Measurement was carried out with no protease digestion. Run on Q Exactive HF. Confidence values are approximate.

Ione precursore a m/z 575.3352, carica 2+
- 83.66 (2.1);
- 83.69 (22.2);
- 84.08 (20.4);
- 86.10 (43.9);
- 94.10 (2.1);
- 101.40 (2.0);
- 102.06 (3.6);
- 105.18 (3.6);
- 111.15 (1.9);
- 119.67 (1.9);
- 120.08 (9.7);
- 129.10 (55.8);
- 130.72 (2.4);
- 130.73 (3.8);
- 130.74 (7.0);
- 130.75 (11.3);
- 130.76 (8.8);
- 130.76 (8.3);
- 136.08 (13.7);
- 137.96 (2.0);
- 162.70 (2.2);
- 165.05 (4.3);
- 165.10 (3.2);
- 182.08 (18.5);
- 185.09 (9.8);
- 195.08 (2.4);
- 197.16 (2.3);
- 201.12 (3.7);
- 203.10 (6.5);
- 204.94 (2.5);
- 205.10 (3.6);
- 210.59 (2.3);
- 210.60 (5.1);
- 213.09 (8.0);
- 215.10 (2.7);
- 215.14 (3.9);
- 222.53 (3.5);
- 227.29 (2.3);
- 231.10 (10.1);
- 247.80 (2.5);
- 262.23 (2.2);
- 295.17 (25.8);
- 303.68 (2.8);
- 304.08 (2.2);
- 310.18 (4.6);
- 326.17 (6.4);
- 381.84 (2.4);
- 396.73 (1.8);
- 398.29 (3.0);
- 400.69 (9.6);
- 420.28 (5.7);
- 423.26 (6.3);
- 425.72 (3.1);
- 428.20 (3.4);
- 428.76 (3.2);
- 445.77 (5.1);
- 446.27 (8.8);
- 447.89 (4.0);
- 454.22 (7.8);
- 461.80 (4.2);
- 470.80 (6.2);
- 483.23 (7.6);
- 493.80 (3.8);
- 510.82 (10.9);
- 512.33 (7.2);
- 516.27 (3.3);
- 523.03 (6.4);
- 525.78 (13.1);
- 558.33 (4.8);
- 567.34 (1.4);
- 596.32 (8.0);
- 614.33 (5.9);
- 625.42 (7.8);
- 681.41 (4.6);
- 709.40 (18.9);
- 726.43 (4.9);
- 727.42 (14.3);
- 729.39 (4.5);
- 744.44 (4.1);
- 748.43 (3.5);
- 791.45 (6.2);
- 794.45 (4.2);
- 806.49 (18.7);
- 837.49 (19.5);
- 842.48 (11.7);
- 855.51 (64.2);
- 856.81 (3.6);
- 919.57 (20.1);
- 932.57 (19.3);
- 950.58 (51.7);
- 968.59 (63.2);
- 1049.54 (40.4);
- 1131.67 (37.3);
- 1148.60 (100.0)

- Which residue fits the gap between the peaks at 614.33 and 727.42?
  Spacing 113.09 -> leucine or isoleucine (L/I), residue mass 113.08.

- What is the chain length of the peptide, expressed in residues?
  It contains 9 residues.

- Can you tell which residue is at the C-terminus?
  It is tyrosine (Y).

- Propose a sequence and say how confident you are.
  ETINRIKLY (almost certain)

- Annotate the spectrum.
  [(855.51, "b7"), (968.59, "b8"), (950.58, "b8-H2O"), (86.10, "immonium L/I"), (295.17, "y2"), (84.08, "immonium K-NH3"), (919.57, "y7"), (837.49, "b7-H2O"), (709.40, "b6-H2O"), (806.49, "y6"), (182.08, "y1"), (727.42, "b6"), (136.08, "immonium Y"), (510.82, "y8 2+"), (231.10, "b2"), (213.09, "b2-H2O"), (596.32, "b5-H2O"), (512.33, "internal NRIK"), (203.10, "a2"), (326.17, "b3-H2O"), (423.26, "y3"), (614.33, "b5"), (215.14, "internal TI"), (102.06, "a1"), (398.29, "internal RIK")]

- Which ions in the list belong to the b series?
  b2, b5, b6, b7 and b8.

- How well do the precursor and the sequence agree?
  The m/z calculates to 575.3350, so the error is +0.4 ppm.

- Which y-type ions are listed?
  y1, y2, y3, y6, y7 and y8.

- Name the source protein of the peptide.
  Rab GDP dissociation inhibitor beta (GDI2, P50395), residues 204 to 212.